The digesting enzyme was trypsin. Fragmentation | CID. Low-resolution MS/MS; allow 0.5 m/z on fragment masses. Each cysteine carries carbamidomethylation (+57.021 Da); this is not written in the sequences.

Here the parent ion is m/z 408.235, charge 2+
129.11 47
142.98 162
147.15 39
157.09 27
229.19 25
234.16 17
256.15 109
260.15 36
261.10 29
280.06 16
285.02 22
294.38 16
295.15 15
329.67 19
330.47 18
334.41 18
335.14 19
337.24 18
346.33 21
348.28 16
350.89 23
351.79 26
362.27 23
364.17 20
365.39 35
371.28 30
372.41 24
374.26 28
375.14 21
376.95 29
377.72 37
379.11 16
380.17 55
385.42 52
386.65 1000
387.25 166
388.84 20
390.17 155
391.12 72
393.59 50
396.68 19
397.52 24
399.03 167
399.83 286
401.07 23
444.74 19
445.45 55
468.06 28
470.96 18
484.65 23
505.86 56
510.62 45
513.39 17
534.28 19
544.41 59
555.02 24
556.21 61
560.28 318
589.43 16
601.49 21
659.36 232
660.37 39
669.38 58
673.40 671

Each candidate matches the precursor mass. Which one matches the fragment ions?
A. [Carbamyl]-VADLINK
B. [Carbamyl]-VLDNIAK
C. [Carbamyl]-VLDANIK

C

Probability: 0.85
Explained peaks:
m/z 129.11: y_1-18
m/z 142.98: b_1
m/z 147.15: y_1
m/z 256.15: b_2
m/z 260.15: y_2
m/z 371.28: b_3
m/z 374.26: y_3
m/z 399.03: p-18^2
m/z 556.21: b_5
m/z 560.28: y_5
m/z 669.38: b_6
m/z 673.40: y_6